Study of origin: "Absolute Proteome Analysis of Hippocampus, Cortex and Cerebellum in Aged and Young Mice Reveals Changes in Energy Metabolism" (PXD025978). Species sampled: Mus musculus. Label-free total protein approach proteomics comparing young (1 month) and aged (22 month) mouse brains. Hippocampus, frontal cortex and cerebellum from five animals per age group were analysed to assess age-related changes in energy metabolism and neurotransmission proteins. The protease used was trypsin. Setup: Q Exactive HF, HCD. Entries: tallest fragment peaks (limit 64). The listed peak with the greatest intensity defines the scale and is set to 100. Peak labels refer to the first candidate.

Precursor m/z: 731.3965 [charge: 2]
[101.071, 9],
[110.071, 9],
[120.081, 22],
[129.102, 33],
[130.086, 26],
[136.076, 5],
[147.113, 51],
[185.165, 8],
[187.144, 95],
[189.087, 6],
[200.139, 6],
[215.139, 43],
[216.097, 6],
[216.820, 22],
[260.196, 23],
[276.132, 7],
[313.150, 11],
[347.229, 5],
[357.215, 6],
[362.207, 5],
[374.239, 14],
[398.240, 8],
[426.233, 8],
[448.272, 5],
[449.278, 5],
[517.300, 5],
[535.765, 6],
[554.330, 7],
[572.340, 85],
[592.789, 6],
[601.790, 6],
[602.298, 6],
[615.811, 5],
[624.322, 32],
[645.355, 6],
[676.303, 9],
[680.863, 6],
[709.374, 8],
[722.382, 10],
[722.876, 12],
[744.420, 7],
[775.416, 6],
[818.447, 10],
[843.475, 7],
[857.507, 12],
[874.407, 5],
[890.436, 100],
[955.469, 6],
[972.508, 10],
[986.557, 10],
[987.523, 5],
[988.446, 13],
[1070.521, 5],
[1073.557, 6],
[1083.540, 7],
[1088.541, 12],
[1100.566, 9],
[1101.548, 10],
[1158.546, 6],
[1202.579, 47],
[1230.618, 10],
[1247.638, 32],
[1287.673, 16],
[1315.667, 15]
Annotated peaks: 147.113 = y1, 260.196 = y2, 374.239 = y3, 572.340 = y5, 843.475 = y7, 972.508 = y8, 1100.566 = y9, 1247.638 = y10, 624.322 = y10^2, 680.863 = y11^2, 215.139 = b2, 362.207 = b3, 775.416 = b6, 890.436 = b7, 1088.541 = b9, 1202.579 = b10, 601.790 = b10^2, 1315.667 = b11, 129.102 = y1-18, 130.086 = y1-17, 357.215 = y3-17, 554.330 = y5-18, 1083.540 = y9-17, 1230.618 = y10-17, 615.811 = y10-17^2, 1070.521 = b9-18, 535.765 = b9-18^2, 592.789 = b10-18^2, 187.144 = a2, 1287.673 = a11, 722.382 = p-18^2, 722.876 = p-17^2, 216.097 = TN internal, 276.132 = FQ internal, 313.150 = PTN internal, 426.233 = PTNI internal, 101.071 = imm Q, 120.081 = imm F
Interpretation: TIFQERDPTNIK [0.90]
Modified residues: none
Chemical formula: C64H104N18O21
Backbone bonds with an ion: 10 of 11
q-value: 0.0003
Measured neutral mass: 1460.778 Da
Specificity: one end was not made by the enzyme
Residues the ladder does not order: P8-T9